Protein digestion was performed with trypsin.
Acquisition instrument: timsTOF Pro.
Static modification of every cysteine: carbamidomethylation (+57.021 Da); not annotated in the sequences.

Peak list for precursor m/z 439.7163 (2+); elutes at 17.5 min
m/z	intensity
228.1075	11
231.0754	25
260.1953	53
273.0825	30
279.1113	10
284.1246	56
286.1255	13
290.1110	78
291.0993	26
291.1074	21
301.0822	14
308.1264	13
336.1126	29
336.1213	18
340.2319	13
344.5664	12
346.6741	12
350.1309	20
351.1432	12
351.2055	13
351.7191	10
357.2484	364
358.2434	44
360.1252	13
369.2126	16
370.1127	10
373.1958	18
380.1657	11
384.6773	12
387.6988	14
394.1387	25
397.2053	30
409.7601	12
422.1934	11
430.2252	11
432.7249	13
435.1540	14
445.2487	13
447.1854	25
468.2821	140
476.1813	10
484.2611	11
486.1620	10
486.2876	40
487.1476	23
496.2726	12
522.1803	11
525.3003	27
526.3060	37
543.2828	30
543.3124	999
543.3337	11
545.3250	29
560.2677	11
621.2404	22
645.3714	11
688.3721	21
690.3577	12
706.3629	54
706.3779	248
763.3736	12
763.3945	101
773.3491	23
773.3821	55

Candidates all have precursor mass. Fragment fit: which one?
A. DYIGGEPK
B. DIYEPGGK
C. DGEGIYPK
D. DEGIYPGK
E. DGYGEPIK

Answer E: DGYGEPIK.

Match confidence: 99%
Peak labels:
543.3124 → y5
357.2484 → y3
706.3779 → y6
468.2821 → y4-H2O
763.3945 → y7
284.1246 → GEP internal
260.1953 → y2
486.2876 → y4
397.2053 → GEPI internal
525.3003 → y5-H2O
447.1854 → YGEP internal
688.3721 → y6-H2O
350.1309 → YGE internal
373.1958 → y7-H2O 2+
336.1213 → b3
308.1264 → a3
522.1803 → b5